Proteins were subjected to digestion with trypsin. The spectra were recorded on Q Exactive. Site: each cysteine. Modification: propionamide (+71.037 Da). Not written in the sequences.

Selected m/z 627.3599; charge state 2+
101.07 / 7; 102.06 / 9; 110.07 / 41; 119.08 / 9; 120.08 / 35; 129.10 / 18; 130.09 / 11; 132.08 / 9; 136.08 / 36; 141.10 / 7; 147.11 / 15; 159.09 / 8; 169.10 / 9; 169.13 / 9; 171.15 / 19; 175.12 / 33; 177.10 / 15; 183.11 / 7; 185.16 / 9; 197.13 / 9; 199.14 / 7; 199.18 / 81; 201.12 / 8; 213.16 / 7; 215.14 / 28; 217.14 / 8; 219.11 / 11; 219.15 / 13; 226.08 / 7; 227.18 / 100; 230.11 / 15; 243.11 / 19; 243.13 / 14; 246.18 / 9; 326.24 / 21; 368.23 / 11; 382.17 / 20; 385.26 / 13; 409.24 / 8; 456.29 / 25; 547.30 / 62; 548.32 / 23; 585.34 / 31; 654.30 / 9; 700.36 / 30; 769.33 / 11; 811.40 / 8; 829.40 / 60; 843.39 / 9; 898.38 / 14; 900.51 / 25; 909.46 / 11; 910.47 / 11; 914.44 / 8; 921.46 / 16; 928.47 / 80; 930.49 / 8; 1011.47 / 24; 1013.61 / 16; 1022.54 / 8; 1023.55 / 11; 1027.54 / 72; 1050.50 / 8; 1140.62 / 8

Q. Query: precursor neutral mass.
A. Mass (neutral) 1252.705 Da, computed as (m/z − 1.00728) × 2.

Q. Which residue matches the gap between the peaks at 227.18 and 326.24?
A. The residue matching the gap of 99.06 is valine (V), residue mass 99.07.

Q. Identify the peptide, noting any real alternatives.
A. ILVVEDEAPIR
Chance of being right: 0.99
Other contenders: none

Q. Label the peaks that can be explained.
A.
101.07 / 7 [?]; 102.06 / 9 [immonium E]; 110.07 / 41 [?]; 119.08 / 9 [?]; 120.08 / 35 [?]; 129.10 / 18 [?]; 130.09 / 11 [?]; 132.08 / 9 [?]; 136.08 / 36 [?]; 141.10 / 7 [internal AP-CO]; 147.11 / 15 [?]; 159.09 / 8 [?]; 169.10 / 9 [internal AP]; 169.13 / 9 [?]; 171.15 / 19 [internal VV-CO]; 175.12 / 33 [y1]; 177.10 / 15 [?]; 183.11 / 7 [?]; 185.16 / 9 [internal LV-CO]; 197.13 / 9 [?]; 199.14 / 7 [internal VV]; 199.18 / 81 [a2]; 201.12 / 8 [?]; 213.16 / 7 [internal LV]; 215.14 / 28 [?]; 217.14 / 8 [?]; 219.11 / 11 [?]; 219.15 / 13 [?]; 226.08 / 7 [?]; 227.18 / 100 [b2]; 230.11 / 15 [?]; 243.11 / 19 [?]; 243.13 / 14 [?]; 246.18 / 9 [?]; 326.24 / 21 [b3]; 368.23 / 11 [y3-NH3]; 382.17 / 20 [?]; 385.26 / 13 [y3]; 409.24 / 8 [?]; 456.29 / 25 [y4]; 547.30 / 62 [?]; 548.32 / 23 [?]; 585.34 / 31 [y5]; 654.30 / 9 [?]; 700.36 / 30 [y6]; 769.33 / 11 [?]; 811.40 / 8 [y7-H2O]; 829.40 / 60 [y7]; 843.39 / 9 [?]; 898.38 / 14 [?]; 900.51 / 25 [?]; 909.46 / 11 [?]; 910.47 / 11 [y8-H2O]; 914.44 / 8 [?]; 921.46 / 16 [?]; 928.47 / 80 [y8]; 930.49 / 8 [?]; 1011.47 / 24 [?]; 1013.61 / 16 [?]; 1022.54 / 8 [?]; 1023.55 / 11 [?]; 1027.54 / 72 [y9]; 1050.50 / 8 [?]; 1140.62 / 8 [y10]

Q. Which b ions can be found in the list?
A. b2 and b3.

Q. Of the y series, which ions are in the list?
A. y1, y3, y4, y5, y6, y7, y8, y9 and y10.

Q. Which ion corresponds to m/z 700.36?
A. m/z: 700.36 | Ion: y6 | Description: the last 6 residues (DEAPIR), charge 1+